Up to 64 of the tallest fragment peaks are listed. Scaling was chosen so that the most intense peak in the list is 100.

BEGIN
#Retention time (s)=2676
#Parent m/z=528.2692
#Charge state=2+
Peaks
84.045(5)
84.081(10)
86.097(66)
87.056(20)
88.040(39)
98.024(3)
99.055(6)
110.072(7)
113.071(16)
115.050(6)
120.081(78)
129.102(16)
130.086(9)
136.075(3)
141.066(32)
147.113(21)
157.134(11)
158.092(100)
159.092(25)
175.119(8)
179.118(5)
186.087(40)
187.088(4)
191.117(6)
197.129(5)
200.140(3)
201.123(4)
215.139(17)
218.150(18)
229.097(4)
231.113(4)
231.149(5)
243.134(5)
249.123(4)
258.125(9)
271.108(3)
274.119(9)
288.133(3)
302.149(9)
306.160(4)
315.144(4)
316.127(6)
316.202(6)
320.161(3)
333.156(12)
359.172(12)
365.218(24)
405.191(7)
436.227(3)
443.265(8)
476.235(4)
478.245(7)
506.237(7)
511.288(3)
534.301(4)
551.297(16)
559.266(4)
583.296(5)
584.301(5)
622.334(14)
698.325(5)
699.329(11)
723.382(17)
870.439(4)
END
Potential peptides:
* NAFTAWFAK (prob. 0.99)
Mods: none
Error: +0.2 ppm
Share of listed intensity explained: 59%
Bond coverage: 7 of 8
Order not shown by the fragments: N1-A2
Ions assigned:
ion	m/z
K-NH3 immonium	84.08
a1	87.06
F immonium	120.08
y1-H2O	129.10
y1-NH3	130.09
y1	147.11
a2	158.09
W immonium	159.09
b2	186.09
y2-H2O	200.14
y2-NH3	201.12
y2	218.15
int FT-H2O	231.11
int FT	249.12
int AW	258.13
int AFT-H2O	302.15
b3-H2O	315.14
b3-NH3	316.13
int AFT	320.16
b3	333.16
int TAW	359.17
y3	365.22
int AWF	405.19
int FTAW	506.24
y4	551.30
y5	622.33
y6	723.38

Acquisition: Proteins were cut into peptides with trypsin. Recorded on Q Exactive.